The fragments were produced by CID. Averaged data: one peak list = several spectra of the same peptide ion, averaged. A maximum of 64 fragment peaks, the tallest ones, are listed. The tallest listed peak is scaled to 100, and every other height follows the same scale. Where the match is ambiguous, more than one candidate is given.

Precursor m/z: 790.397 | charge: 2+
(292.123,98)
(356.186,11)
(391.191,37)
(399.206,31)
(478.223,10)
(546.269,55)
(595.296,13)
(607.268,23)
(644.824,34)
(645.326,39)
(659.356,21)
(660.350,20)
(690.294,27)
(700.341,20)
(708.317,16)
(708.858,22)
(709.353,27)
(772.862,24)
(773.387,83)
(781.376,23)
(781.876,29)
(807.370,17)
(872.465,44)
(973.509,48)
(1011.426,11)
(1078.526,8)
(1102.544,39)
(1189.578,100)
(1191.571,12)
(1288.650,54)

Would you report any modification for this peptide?
No.

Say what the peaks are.
1189.578: y10; 292.123: b2; 773.387: y6; 546.269: y4; 1288.650: y11; 973.509: y8; 872.465: y7; 1102.544: y9; 645.326: y11(2+) M+1; 391.191: b3; 644.824: y11(2+); 399.206: y3; 781.876: prec-NH3(2+); 709.353: y12(2+) M+1; 690.294: b6-H2O; 781.376: prec-H2O(2+); 607.268: b5; 708.858: y12(2+); 659.356: y5; 700.341: y12-NH3(2+); 807.370: b7; 708.317: b6; 595.296: y10(2+); 478.223: b4

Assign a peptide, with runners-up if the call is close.
YQVSETVNIFSHR, probability 0.99

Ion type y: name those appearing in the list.
y3, y4, y5, y6, y7, y8, y9, y10, y11 and y12.

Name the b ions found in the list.
b2, b3, b4, b5, b6 and b7.